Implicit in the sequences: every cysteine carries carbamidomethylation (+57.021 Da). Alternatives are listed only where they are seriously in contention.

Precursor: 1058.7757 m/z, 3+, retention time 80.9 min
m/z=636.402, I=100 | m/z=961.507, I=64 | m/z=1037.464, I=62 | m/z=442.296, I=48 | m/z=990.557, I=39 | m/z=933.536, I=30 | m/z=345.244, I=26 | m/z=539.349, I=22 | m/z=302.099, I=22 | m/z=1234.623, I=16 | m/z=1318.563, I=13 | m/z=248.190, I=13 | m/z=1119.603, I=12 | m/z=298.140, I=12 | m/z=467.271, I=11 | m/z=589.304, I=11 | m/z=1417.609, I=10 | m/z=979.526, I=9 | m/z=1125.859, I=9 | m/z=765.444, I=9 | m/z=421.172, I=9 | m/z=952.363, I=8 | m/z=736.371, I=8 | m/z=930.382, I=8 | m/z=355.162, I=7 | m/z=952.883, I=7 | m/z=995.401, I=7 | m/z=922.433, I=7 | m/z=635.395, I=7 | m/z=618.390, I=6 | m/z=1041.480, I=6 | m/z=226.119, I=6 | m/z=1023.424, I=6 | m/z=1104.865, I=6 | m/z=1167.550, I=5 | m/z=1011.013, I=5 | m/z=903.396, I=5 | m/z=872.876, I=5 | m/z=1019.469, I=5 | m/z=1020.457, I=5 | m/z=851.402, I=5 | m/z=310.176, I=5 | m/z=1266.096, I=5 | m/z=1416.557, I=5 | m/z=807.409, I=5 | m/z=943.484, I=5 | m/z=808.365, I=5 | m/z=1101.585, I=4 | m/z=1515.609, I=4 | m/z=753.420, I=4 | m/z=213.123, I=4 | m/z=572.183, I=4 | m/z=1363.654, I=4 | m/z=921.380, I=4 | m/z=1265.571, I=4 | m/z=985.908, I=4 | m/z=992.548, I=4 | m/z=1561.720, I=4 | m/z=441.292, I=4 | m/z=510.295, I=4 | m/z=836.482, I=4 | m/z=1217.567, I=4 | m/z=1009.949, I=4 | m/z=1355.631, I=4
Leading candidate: ADDFPVR(+6.02)DDPS(+79.97)DVT(+79.97)DEDEGPAEPPPPPK(+4.03) (very strong, 99%)
Modified residues: a heavy SILAC label on R7, phosphorylation on S11, phosphorylation on T14 and a SILAC label on K28
Elemental formula: C123[13C]6H188[2H]4N32O57P2
Calculated monoisotopic mass: 3173.3037 Da
Matched intensity: 63%
Backbone bonds with an ion: 16 of 27
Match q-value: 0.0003
Taxon: Homo sapiens
Precursor neutral mass: 3173.305 Da
Order taken from the database: A1-D3, F4-R7, P10-V13, T14-E16, P27-K28
Peak assignments: 226.119 -> internal-GPA | 248.190 -> y(2)+ | 298.140 -> internal-PAE | 302.099 -> b(3)+ | 345.244 -> y(3)+ | 355.162 -> internal-EGPA | 442.296 -> y(4)+ | 467.271 -> y(9)++ | 539.349 -> y(5)+ | 589.304 -> internal-PVR(+6.02)DD | 636.402 -> y(6)+ | 765.444 -> y(7)+ | 807.409 -> b(7)+ | 836.482 -> y(8)+ | 922.433 -> b(8)+ | 933.536 -> y(9)+ | 990.557 -> y(10)+ | 1037.464 -> b(9)+ | 1101.585 -> y(11)-H2O+ | 1119.603 -> y(11)+ | 1234.623 -> y(12)+ | 1318.563 -> b(12)-H3PO4+ | 1515.609 -> b(13)+ | 1561.720 -> y(15)-H3PO4+

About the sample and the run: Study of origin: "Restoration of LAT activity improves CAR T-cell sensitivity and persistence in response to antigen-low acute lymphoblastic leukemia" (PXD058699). The sample is from Homo sapiens. The study asks why CD22BBz CAR T-cells respond poorly to antigen-low leukemia, using SILAC phosphoproteomics. CD22BBz CAR Jurkat cells were co-incubated for 15 minutes with NALM6 cells expressing wild-type or low CD22. Heavy and light CAR-Jurkat cells were mixed per replicate, with label-flip in two of four replicates. Experimental condition: strain: Jurkat (CD22BBz CAR clone) co-incubated with NALM6; material: cells; time: 15 min co-incubation; extract: phosphopeptides (TiO2 and Fe-NTA enrichment); fraction: high pH fraction 5. Peptides were generated by digestion with trypsin. The instrument was Q Exactive HF-X, and the fragmentation method was HCD.